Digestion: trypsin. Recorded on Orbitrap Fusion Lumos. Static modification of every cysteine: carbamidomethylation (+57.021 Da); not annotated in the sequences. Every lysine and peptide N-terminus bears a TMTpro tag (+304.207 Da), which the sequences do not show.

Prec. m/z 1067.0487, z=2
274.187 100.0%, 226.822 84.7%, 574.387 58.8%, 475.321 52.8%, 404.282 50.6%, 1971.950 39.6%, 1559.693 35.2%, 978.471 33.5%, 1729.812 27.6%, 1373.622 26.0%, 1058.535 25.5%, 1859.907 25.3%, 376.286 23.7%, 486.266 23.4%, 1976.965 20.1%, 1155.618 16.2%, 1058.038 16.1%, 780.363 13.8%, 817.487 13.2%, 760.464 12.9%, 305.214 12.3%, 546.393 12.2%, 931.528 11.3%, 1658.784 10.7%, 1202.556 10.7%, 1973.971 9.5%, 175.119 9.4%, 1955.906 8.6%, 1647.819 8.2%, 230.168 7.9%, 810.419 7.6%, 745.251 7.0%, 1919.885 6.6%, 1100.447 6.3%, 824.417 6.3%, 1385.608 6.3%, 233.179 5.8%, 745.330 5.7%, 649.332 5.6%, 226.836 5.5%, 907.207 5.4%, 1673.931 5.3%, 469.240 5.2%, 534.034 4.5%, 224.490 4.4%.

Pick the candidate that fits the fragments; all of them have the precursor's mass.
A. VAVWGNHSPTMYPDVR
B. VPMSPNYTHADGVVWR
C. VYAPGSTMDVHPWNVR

Candidate A: VAVWGNHSPTMYPDVR.

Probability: 99%
Peak annotations: 175.119 y1, 274.187 y2, 305.214 tag ion, 376.286 a1, 404.282 b1, 469.240 y4-NH3, 475.321 b2, 486.266 y4, 546.393 a3, 574.387 b3, 649.332 y5, 760.464 b4, 780.363 y6, 817.487 b5, 824.417 b12^2+, 931.528 b6, 978.471 y8, 1058.038 precursor-H2O^2+, 1058.535 precursor-NH3^2+, 1155.618 b8, 1202.556 y10, 1373.622 y12, 1559.693 y13, 1647.819 b12, 1658.784 y14, 1729.812 y15, 1859.907 b14